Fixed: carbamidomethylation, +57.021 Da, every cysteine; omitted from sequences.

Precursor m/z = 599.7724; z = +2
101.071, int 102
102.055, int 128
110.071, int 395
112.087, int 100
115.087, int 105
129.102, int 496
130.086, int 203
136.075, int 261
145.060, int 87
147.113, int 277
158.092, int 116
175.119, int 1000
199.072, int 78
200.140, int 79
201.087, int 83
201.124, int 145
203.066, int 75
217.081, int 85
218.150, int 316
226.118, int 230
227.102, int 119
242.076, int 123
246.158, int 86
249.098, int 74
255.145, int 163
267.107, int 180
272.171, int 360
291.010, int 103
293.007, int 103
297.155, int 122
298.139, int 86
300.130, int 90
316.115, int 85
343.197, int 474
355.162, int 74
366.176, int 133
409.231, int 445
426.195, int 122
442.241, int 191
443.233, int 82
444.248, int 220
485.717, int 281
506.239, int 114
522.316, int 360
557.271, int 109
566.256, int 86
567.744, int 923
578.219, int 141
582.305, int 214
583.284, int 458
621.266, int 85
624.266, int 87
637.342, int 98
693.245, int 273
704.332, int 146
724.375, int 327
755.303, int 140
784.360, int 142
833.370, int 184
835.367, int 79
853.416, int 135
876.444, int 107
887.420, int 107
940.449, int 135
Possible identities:
1. VEHEEMPEAK [99%]
PTMs: none
Molecular formula: C50H79N13O19S
Bonds covered: 7 of 9
Protein match: Protein Njmu-R1 (C17orf75, Q9HAS0)
Residues: 369-378
Precursor neutral mass: 1197.530 Da
Order taken from the database: V1-E2, P7-E8
Fragment ions:
147.113	y1
218.150	y2
444.248	y4
704.332	y6
833.370	y7
485.717	y8++
366.176	b3
624.266	b5
755.303	b6
129.102	y1-H2O
130.086	y1-NH3
200.140	y2-H2O
557.271	y5-H2O
201.124	a2
298.139	int. PEA
102.055	imm. E
110.071	imm. H

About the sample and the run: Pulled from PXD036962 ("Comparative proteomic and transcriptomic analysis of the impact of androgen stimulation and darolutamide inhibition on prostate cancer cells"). The sample was obtained from Homo sapiens. Sample conditions: strain: VCaP; material: prostate cancer cell line. Digest: trypsin. These are HCD spectra acquired on Q Exactive Plus.